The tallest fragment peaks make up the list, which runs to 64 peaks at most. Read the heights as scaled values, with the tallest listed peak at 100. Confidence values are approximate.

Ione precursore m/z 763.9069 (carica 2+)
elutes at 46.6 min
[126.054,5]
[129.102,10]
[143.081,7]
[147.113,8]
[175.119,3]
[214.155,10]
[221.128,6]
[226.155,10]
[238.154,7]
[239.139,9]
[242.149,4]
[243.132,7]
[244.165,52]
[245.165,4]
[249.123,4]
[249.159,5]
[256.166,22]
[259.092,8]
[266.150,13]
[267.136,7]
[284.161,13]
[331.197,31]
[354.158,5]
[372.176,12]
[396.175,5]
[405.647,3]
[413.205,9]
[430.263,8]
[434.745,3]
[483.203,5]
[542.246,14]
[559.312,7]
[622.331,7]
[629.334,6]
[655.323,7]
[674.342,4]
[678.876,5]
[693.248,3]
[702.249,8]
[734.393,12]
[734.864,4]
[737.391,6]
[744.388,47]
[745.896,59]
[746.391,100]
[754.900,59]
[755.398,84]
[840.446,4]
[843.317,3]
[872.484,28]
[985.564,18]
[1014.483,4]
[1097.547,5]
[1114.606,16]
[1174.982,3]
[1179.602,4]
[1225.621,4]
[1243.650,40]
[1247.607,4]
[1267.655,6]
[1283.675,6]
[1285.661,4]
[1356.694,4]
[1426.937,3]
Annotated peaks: 147.113 (y1) | 244.165 (y2) | 331.197 (y3) | 430.263 (y4) | 559.312 (y5) | 744.388 (y7) | 872.484 (y8) | 985.564 (y9) | 1114.606 (y10) | 1243.650 (y11) | 622.331 (y11²⁺) | 678.876 (y12²⁺) | 284.161 (b2) | 413.205 (b3) | 542.246 (b4) | 655.323 (b5) | 840.446 (b7) | 1097.547 (b9) | 129.102 (y1-H2O) | 226.155 (y2-H2O) | 266.150 (b2-H2O) | 267.136 (b2-NH3) | 396.175 (b3-NH3) | 1179.602 (b10-NH3) | 143.081 (a1) | 256.166 (a2) | 754.900 (p-H2O²⁺) | 755.398 (p-NH3²⁺) | 243.132 (IE internal) | 259.092 (EE internal) | 372.176 (IEE internal)
Putative peptide: (+42.01)-QIEELKGQEVSPK (firm, 99%)
Mods: acetylation on the N-terminus
Chemical formula: C66H111N17O24
Error: +0.3 ppm
Intensity explained: 64%
Species: Homo sapiens
Neutral mass: 1525.799 Da

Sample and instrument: In terms of species, the sample is from Homo sapiens. The digesting enzyme was trypsin. Fragmentation = HCD.